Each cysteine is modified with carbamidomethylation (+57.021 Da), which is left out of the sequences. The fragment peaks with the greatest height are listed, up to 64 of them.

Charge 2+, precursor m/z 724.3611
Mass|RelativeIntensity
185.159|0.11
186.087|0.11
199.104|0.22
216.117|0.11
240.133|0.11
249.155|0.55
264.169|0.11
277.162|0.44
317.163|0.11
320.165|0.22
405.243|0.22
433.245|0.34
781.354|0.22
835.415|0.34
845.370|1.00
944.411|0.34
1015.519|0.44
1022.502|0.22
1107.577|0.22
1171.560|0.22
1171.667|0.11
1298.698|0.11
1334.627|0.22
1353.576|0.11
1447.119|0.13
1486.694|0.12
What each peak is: 845.370 y7, 1171.560 y11, 1334.627 y12 +Y, 433.245 b4, 1107.577 y11-CH4SO, 249.155 a2, 405.243 a4, 320.165 int. YGV
Peptide matches:
1. IYGVAVYTGM(ox)ETK - highly likely, 90%
Precursor mass error: +0.8 ppm; Explained intensity: 46%; Precursor neutral mass: 1446.708 Da; Residues the ladder does not order: G3-V4, A5-V6, Y7-K13

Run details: The protein sample was treated with trypsin for digestion.